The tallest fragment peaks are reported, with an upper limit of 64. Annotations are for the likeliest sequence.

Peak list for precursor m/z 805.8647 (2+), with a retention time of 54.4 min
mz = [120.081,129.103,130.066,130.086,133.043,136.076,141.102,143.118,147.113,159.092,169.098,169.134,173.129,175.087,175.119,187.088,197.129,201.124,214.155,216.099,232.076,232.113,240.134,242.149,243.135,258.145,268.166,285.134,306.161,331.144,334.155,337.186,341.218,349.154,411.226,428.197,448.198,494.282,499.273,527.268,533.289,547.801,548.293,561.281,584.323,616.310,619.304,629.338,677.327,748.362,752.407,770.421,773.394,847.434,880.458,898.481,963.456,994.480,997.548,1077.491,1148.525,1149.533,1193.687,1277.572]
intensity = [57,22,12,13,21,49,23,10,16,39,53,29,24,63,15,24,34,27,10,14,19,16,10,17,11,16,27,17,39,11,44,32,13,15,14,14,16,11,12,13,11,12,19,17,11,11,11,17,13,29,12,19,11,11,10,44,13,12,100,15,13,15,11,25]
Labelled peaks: 120.081 imm(F), 129.103 y1-H2O, 130.086 y1-NH3, 133.043 imm(C(cam)), 147.113 y1, 159.092 imm(W), 258.145 y2-NH3, 306.161 a2, 334.155 b2, 548.293 y4, 677.327 y5, 748.362 y6, 847.434 y7, 1077.491 y9, 1148.525 y10, 1149.533 y10 13C, 1277.572 y11
Call: FWEADDVAEC(cam)LQK
Probability correct: 0.99
Modifications: carbamidomethylation on C10; Calculated mass: 1609.7083 Da; Intensity explained: 29%; Cleavages seen: 8 of 12; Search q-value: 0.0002

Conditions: The peptides come from proteins digested with trypsin. Fragmentation = HCD.